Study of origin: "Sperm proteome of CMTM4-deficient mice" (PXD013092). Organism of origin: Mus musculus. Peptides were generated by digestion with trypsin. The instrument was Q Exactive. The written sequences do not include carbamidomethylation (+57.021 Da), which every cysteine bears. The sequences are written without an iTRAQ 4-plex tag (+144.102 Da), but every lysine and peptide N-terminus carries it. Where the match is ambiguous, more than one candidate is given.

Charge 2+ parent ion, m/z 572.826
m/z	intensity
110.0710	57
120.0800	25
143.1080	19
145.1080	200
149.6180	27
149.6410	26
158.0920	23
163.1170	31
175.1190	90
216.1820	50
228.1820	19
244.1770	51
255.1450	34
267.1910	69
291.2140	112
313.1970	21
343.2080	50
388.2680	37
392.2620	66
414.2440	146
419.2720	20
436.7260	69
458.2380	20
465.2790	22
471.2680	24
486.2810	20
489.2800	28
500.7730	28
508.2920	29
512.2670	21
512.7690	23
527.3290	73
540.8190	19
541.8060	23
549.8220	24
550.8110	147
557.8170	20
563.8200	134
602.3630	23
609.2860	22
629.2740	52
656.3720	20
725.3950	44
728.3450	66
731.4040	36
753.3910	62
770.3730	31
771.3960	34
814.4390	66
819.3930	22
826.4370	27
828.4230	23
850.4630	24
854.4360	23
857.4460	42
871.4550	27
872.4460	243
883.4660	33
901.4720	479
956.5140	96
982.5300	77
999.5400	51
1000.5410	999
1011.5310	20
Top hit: VSGESLPGVR (highly likely)
Modifications: only the fixed ones
Formula: C46[13C]3H85N14[15N]O16
Calculated monoisotopic mass: 1143.6370 Da
Intensity explained: 26%
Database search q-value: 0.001
From protein: Uncharacterized protein (Gm12866, Q8BNB8)
Order taken from the database: S2-P7
Peak assignments: 901.4720 -> y9; 145.1080 -> tag ion; 563.8200 -> prec-H2O(2+); 175.1190 -> y1; 814.4390 -> b7; 244.1770 -> b1; 216.1820 -> a1; 883.4660 -> y9-H2O; 871.4550 -> b8; 158.0920 -> y1-NH3; 313.1970 -> b2-H2O